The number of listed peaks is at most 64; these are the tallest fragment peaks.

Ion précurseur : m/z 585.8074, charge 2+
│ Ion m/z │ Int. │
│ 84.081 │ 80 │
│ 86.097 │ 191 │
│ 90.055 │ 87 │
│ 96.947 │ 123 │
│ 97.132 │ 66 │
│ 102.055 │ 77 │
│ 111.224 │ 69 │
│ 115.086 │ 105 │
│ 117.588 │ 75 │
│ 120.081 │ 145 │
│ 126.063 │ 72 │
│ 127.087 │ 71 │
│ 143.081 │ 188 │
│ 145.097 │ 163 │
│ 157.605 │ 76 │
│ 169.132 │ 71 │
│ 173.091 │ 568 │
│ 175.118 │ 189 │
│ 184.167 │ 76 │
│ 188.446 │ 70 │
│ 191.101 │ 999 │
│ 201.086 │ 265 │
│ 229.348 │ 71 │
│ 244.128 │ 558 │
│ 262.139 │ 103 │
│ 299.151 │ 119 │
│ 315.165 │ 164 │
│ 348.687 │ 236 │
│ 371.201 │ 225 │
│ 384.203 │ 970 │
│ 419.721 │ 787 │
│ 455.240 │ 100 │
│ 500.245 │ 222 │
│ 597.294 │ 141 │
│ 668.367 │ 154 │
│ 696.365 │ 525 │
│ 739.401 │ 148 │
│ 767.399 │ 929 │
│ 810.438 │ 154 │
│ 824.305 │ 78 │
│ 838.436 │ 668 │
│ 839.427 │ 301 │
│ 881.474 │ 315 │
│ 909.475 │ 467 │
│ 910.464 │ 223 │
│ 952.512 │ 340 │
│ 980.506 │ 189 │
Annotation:
90.06,y1
191.10,y2
262.14,y3
371.20,b3
500.25,b4
597.29,b5
696.37,b6
348.69,b6++
767.40,b7
384.20,b7++
838.44,b8
419.72,b8++
909.48,b9
455.24,b9++
980.51,b10
173.09,y2-H2O
244.13,y3-H2O
315.17,y4-H2O
668.37,a6
739.40,a7
810.44,a8
881.47,a9
952.51,a10
115.09,internal AA-CO
143.08,internal AA
102.06,imm. E
Candidate: RVDEPVAAAATA
Certainty: 0.99
Molecular formula: C49H83N15O18 | Calculated mass: 1169.6041 Da | Intensity explained: 78% | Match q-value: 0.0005 | Protein's organism: Nitrospira moscoviensis | Measured neutral mass: 1169.600 Da | Order not shown by the fragments: R1-D3

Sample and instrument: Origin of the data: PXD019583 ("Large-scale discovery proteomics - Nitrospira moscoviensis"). In terms of species, the sample is from Nitrospira moscoviensis. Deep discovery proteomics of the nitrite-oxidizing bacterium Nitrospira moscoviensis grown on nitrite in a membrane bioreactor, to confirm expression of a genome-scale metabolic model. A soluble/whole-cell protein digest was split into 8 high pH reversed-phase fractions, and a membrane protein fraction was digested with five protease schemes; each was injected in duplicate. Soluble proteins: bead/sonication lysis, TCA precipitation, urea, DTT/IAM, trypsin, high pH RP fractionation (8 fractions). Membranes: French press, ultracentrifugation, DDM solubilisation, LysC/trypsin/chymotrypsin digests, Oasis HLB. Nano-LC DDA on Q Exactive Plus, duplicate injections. The sample: run type: fraction series; strain: M-1; genome: NZ_CP011801.1; material: cells; medium: NOB mineral salts medium with nitrite; setting: membrane bioreactor, steady state; extract: soluble protein fraction, high pH reversed-phase fractionated; fraction: high pH fraction 1. Proteolytic enzyme: trypsin.